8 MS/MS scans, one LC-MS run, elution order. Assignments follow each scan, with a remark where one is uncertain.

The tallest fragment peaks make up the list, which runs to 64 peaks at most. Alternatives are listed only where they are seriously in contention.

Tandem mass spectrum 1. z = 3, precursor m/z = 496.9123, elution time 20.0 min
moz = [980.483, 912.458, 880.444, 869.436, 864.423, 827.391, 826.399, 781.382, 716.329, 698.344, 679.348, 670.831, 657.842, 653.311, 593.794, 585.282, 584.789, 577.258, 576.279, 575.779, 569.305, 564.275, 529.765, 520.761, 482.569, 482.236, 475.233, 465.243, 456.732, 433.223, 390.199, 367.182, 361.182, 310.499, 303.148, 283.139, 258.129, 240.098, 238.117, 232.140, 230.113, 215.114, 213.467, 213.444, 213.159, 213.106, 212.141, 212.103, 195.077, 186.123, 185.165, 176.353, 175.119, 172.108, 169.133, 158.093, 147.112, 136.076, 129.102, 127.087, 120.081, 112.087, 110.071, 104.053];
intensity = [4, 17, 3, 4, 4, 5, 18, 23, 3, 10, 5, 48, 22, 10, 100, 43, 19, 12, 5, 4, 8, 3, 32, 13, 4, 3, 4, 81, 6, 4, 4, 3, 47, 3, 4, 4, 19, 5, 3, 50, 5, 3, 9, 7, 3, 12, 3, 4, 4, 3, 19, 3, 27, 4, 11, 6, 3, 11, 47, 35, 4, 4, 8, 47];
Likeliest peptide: MK[Carbamyl]QEPVRTDEGR
Estimated confidence: medium, 75%
Runners-up: [Carbamyl]-MKQEPVRTDEGR [very low, 15%]
Peak annotations, assuming the first: 175.119 (y1) | 232.140 (y2) | 361.182 (y3) | 577.258 (y5) | 367.182 (y6^2) | 465.243 (y8^2) | 529.765 (y9^2) | 593.794 (y10^2) | 679.348 (y11^2) | 303.148 (b2) | 158.093 (y1-17) | 215.114 (y2-17) | 716.329 (y6-17) | 520.761 (y9-18^2) | 584.789 (y10-18^2) | 585.282 (y10-17^2) | 670.831 (y11-17^2) | 569.305 (internal-PVRTD) | 698.344 (internal-PVRTDE) | 104.053 (Imm-M) | 112.087 (Imm-R-17)

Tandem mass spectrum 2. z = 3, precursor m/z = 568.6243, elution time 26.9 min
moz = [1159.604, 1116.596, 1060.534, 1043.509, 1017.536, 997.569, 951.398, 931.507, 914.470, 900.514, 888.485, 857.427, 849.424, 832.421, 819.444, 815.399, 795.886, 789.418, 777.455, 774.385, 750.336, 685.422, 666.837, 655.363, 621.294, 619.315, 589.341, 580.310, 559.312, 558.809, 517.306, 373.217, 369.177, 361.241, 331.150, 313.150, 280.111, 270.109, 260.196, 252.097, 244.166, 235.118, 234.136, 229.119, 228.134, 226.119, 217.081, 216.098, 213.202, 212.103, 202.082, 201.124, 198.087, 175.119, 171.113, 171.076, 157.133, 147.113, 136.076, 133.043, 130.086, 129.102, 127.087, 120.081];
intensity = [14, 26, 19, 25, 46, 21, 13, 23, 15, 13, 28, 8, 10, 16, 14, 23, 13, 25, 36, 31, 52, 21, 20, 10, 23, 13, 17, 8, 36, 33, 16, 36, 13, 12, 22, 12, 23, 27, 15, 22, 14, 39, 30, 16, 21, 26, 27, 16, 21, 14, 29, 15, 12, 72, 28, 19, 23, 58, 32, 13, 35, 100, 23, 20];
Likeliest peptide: IGGTSEVEVNEKK[Carbamyl]DR
Estimated confidence: low, 45%
Runners-up: IGGTSEVEVNEK[Carbamyl]KDR [low, 45%]
Source protein: Heat shock protein 60 (DPMN_062056, A0A9D4HIY9)
Peak annotations, assuming the first: 175.119 (y1) | 589.341 (y4) | 832.421 (y6) | 931.507 (y7) | 1060.534 (y8) | 1159.604 (y9) | 580.310 (y9^2) | 795.886 (y14^2) | 171.113 (b2) | 228.134 (b3) | 815.399 (y6-17) | 914.470 (y7-17) | 1043.509 (y8-17)

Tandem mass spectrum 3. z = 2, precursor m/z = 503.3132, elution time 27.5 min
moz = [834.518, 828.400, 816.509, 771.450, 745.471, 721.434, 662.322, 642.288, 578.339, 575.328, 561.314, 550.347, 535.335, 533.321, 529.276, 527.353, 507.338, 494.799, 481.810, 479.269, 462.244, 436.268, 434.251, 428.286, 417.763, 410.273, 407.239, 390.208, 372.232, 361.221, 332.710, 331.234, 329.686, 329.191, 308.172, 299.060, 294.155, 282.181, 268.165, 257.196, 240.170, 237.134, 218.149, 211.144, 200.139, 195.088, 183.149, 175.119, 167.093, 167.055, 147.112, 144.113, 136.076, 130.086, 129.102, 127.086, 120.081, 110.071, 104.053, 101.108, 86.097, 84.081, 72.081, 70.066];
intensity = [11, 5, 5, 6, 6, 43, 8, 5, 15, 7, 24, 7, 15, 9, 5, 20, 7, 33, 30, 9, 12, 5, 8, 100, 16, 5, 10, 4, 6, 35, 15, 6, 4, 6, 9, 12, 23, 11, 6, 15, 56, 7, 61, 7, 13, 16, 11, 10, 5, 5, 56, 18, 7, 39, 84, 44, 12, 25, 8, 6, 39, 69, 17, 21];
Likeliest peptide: K[Carbamyl]LGHVPIAK
Estimated confidence: medium, 80%
Runners-up: [Carbamyl]-KLGHVPIAK [very low, 10%]
Source protein: phosphoenolpyruvate carboxykinase (GTP) (DPMN_174514, A0A9D4E6I1)
Peak annotations, assuming the first: 147.112 (y1) | 218.149 (y2) | 331.234 (y3) | 428.286 (y4) | 527.353 (y5) | 332.710 (y6^2) | 721.434 (y7) | 361.221 (y7^2) | 834.518 (y8) | 417.763 (y8^2) | 479.269 (b4) | 578.339 (b5) | 129.102 (y1-18) | 130.086 (y1-17) | 200.139 (y2-18) | 410.273 (y4-18) | 268.165 (b2-17) | 462.244 (b4-17) | 561.314 (b5-17) | 329.191 (b6-18^2) | 329.686 (b6-17^2) | 771.450 (b7-17) | 144.113 (a1) | 257.196 (a2) | 550.347 (a5) | 494.799 (precursor-17^2) | 167.093 (internal-GH-28) | 183.149 (internal-PI-28) | 195.088 (internal-GH) | 211.144 (internal-PI) | 237.134 (internal-HV) | 282.181 (internal-PIA) | 294.155 (internal-GHV) | 308.172 (internal-LGH) | 407.239 (internal-LGHV) | 70.066 (Imm-P) | 72.081 (Imm-V) | 84.081 (Imm-K-17) | 86.097 (Imm-L/I) | 101.108 (Imm-K) | 110.071 (Imm-H)

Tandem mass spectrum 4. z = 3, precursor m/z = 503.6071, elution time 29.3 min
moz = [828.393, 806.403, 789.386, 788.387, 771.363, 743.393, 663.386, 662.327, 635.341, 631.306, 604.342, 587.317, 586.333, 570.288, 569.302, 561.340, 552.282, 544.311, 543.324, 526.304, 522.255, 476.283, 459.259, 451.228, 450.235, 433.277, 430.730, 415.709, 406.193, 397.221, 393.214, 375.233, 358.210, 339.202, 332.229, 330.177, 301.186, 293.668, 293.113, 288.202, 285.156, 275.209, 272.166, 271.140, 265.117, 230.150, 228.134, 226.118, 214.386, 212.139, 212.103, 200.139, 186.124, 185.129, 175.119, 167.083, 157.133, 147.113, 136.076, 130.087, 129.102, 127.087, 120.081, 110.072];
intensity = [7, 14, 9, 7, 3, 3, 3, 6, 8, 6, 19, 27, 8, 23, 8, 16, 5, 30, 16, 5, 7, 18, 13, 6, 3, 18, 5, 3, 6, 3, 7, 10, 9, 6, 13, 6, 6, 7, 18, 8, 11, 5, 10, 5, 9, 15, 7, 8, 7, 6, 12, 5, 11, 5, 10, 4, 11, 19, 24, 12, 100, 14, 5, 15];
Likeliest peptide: TKYELNGVQTGK[Carbamyl]K
Estimated confidence: fairly high, 90%
Runners-up: none found
Molecular formula: C65H109N19O22
Bonds covered: 9 of 12
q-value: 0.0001
Source protein: Cystatin domain-containing protein (DPMN_051146, A0A9D4CI23)
Peak annotations: 147.113 (y1) | 375.233 (y3) | 476.283 (y4) | 604.342 (y5) | 230.150 (b2) | 393.214 (b3) | 522.255 (b4) | 635.341 (b5) | 806.403 (b7) | 129.102 (y1-18) | 130.087 (y1-17) | 301.186 (y2-17) | 358.210 (y3-17) | 459.259 (y4-17) | 586.333 (y5-18) | 587.317 (y5-17) | 293.668 (y5-18^2) | 212.139 (b2-18) | 788.387 (b7-18) | 789.386 (b7-17) | 271.140 (internal-NGV) | 285.156 (internal-LNG) | 330.177 (internal-TGK[Carbamyl]) | 136.076 (Imm-Y)

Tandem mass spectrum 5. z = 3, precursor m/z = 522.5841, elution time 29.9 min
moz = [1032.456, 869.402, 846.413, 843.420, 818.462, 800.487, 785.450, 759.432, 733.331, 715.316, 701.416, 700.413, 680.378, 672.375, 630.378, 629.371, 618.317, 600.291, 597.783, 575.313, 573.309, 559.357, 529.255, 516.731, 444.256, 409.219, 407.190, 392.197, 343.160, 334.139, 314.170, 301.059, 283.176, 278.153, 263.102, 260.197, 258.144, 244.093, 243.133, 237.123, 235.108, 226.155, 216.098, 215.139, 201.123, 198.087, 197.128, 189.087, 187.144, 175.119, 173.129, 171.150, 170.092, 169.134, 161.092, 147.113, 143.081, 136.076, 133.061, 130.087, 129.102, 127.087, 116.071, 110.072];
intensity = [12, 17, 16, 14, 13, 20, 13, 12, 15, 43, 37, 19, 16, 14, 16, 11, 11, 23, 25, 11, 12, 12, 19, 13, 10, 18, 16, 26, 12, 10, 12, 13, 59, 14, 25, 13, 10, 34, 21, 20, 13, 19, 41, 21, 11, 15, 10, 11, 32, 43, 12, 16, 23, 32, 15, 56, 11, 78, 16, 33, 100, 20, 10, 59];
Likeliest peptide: unassigned

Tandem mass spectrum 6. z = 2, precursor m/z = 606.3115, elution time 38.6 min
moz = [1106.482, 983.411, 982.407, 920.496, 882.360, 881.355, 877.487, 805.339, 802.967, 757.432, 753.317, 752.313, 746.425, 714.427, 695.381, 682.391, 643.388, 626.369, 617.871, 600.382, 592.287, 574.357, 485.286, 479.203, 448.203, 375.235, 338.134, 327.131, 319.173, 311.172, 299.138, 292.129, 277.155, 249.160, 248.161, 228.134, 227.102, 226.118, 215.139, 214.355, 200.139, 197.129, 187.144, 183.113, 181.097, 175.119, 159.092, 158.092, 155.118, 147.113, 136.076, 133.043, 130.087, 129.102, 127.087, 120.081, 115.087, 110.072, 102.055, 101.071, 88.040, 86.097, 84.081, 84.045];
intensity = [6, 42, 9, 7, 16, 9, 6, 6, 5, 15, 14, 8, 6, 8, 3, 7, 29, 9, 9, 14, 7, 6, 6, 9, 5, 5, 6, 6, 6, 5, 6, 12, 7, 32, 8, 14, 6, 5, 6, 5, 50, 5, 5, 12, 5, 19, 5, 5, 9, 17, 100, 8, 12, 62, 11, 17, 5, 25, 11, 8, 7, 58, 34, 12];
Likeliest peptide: AGYYNPK[Carbamyl]LSR
Estimated confidence: medium, 75%
Runners-up: other [very low, 25%]
Peak annotations: 175.119 (y1) | 375.235 (y3) | 643.388 (y5) | 757.432 (y6) | 920.496 (y7) | 292.129 (b3) | 158.092 (y1-17) | 626.369 (y5-17) | 101.071 (a2) | 86.097 (Imm-L/I) | 136.076 (Imm-Y)

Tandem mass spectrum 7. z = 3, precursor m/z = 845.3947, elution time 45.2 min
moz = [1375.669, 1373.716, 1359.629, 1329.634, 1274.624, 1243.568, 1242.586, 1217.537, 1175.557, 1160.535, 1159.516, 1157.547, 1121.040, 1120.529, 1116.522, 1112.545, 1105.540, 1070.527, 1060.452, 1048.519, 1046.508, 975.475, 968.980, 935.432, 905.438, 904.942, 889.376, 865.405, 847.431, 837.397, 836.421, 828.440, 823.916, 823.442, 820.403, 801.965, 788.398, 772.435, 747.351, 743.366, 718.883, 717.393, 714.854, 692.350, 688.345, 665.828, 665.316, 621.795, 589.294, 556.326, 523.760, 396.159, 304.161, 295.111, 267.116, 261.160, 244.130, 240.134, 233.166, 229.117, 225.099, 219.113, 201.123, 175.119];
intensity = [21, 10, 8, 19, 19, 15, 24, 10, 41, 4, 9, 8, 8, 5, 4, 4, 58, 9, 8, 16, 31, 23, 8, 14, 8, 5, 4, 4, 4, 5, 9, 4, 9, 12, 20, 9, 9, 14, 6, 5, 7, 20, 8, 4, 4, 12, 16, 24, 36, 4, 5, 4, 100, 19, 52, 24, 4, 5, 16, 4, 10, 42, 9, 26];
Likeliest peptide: YMTSDKYGNVTVEAEEKGLDER
Estimated confidence: medium, 75%
Runners-up: other [very low, 25%]
Peak annotations: 175.119 (y1) | 304.161 (y2) | 589.294 (y5) | 717.393 (y6) | 975.475 (y8) | 1046.508 (y9) | 523.760 (y9^2) | 1175.557 (y10) | 1274.624 (y11) | 1375.669 (y12) | 688.345 (y12^2) | 904.942 (y16^2) | 968.980 (y17^2) | 1120.529 (y20^2) | 295.111 (b2) | 396.159 (b3) | 889.376 (b7) | 1060.452 (b9) | 1159.516 (b10) | 1359.629 (b12) | 1157.547 (y10-18) | 267.116 (a2) | 201.123 (internal-VT) | 229.117 (internal-VE) | 244.130 (internal-DK) | 905.438 (y16^2 isotope) | 1121.040 (y20^2 isotope)

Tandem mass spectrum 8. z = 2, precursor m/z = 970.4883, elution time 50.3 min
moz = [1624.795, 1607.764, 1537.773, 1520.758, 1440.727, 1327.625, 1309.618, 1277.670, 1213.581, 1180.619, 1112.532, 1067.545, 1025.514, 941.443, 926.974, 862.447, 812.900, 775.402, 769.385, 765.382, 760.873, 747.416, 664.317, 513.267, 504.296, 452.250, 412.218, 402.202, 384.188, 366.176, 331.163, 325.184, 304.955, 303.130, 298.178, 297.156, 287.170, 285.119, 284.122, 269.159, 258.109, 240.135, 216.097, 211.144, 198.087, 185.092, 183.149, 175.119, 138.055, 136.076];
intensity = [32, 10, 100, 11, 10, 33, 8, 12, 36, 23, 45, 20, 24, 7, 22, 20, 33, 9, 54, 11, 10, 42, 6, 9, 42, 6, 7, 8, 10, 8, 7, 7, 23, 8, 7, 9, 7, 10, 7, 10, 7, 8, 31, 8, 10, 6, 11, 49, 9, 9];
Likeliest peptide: AGSVSPLNTSYDKDVVMR with an M+1 precursor
Estimated confidence: high, 99%
Runners-up: none found
Molecular formula: C82H135N23O29S
Bonds covered: 12 of 17
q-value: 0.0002
Source protein: Ankyrin (DPMN_032706, A0A9D4RKC4)
Peak annotations: 175.119 (y1) | 504.296 (y4) | 747.416 (y6) | 862.447 (y7) | 1025.514 (y8) | 1112.532 (y9) | 1213.581 (y10) | 1327.625 (y11) | 664.317 (y11^2) | 1440.727 (y12) | 1537.773 (y13) | 769.385 (y13^2) | 1624.795 (y14) | 812.900 (y14^2) | 216.097 (b3) | 402.202 (b5) | 1309.618 (y11-18) | 1520.758 (y13-17) | 760.873 (y13-17^2) | 1607.764 (y14-17) | 198.087 (b3-18) | 297.156 (b4-18) | 384.188 (b5-18) | 183.149 (internal-PL-28) | 185.092 (internal-SP) | 211.144 (internal-PL) | 285.119 (internal-NTS-18) | 298.178 (internal-SPL) | 303.130 (internal-NTS) | 325.184 (internal-PLN) | 331.163 (internal-GSVS) | 412.218 (internal-SPLN) | 513.267 (internal-PLNTS) | 136.076 (Imm-Y)

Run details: The sample derives from Dreissena polymorpha. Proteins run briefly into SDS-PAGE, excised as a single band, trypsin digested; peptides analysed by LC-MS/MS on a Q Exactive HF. Proteolysis: trypsin.